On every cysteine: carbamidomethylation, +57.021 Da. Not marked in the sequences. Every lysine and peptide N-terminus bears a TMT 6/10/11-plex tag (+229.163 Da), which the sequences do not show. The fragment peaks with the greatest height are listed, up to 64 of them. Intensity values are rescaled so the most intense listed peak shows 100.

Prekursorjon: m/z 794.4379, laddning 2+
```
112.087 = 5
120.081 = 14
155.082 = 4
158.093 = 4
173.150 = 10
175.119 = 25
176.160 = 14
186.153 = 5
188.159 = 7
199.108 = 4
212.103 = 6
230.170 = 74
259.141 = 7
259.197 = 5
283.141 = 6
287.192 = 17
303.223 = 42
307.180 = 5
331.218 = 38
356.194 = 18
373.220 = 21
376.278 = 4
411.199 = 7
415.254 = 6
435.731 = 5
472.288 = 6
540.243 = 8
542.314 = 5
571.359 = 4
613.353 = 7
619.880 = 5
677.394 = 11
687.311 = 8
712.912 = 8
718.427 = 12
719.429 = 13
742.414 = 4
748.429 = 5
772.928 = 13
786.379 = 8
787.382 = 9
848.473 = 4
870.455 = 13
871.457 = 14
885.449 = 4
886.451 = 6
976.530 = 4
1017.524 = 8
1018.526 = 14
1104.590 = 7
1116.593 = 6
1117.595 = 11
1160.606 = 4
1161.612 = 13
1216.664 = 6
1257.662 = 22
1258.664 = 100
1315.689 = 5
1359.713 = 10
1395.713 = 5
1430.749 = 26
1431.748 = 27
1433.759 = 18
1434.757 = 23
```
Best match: TPGGAQEFVVPTR (99%)
Mods: only the fixed ones | Molecular formula: C68[13C]4H115N18[15N]O21 | Monoisotopic mass: 1586.8619 Da | Precursor error: -0.4 ppm | Explained intensity: 45% | Cleavages seen: 9 of 12 | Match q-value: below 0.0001 | Organism: Drosophila melanogaster | Order not shown by the fragments: Q6-E7, P11-T12
Peak assignments: 112.087: imm. R-NH3, 120.081: imm. F, 158.093: y1-NH3, 175.119: y1, 212.103: PGG internal, 230.170: intact tag, 259.141: y2-NH3, 283.141: PGGA internal, 303.223: a1, 331.218: b1, 356.194: y3-NH3, 373.220: y3, 411.199: PGGAQ internal, 472.288: y4, 540.243: PGGAQE internal, 542.314: b4, 571.359: y5, 613.353: b5, 718.427: y6, 870.455: b7, 871.457: b7 iso1, 1017.524: b8, 1116.593: b9, 1160.606: y11, 1257.662: y12

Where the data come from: Derived from Drosophila melanogaster. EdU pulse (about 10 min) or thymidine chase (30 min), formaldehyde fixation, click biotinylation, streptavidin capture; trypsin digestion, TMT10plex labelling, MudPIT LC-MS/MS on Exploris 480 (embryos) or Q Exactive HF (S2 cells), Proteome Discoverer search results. Sample details: extract: iPOND streptavidin pull-down of EdU-labelled nascent chromatin; multiplexed conditions: EdU pulse and thymidine chase replicates. Proteolysis: trypsin. Precursors were fragmented using HCD.